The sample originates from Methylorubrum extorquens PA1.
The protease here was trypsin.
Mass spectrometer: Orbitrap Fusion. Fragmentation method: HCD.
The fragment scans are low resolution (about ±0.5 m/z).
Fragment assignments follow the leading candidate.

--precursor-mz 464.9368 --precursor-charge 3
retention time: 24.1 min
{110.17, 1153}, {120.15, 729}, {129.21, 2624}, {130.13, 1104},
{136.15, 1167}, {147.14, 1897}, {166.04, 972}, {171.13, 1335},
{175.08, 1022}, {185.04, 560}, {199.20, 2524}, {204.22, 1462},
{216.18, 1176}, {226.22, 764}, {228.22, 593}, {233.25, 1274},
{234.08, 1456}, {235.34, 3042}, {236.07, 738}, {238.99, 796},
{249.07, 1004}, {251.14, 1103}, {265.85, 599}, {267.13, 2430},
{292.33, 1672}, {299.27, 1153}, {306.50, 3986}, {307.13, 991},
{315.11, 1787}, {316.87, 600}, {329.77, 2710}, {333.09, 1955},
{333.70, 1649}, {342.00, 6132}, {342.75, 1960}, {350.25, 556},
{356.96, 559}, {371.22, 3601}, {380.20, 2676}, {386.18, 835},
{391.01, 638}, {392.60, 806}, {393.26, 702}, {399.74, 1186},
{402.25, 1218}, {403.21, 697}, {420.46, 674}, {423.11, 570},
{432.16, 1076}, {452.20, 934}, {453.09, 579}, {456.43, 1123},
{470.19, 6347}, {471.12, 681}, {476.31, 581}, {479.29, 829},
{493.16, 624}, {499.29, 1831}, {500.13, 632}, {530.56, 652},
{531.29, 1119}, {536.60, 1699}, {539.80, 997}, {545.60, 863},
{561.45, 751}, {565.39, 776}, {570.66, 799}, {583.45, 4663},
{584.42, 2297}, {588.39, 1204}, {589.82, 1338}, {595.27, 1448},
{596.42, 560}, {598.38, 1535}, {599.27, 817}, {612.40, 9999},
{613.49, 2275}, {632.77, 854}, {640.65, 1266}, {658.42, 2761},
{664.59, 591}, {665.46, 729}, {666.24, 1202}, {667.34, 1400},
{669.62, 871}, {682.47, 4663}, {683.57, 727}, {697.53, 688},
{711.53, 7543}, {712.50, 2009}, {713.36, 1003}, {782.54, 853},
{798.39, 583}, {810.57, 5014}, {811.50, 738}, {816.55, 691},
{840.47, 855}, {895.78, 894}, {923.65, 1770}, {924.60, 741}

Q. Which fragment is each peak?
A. 147.14 = y1 +K | 204.22 = y2 +G | 470.19 = y4 +HE | 583.45 = y5 +I | 682.47 = y6 +V | 342.00 = y6++ | 640.65 = y11++ | 612.40 = b5 | 711.53 = b6 +V | 810.57 = b7 +V | 923.65 = b8 +I | 129.21 = y1-H2O | 565.39 = y5-H2O | 665.46 = y6-NH3 | 199.20 = a2 | 110.17 = imm(H) | 471.12 = y4 iso1 | 584.42 = y5 iso1 | 613.49 = b5 iso1 | 683.57 = y6 iso1 | 712.50 = b6 iso1 | 811.50 = b7 iso1 | 924.60 = b8 iso1

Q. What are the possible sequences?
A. LLRNDVVIHEGK, 99%

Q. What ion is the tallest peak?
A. m/z: 612.40 | Ion: b5 | Description: the first 5 residues (LLRND), charge 1+

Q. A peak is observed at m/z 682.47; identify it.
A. Ion y6 is the peak at m/z 682.47: the last 6 residues (VIHEGK), charge 1+.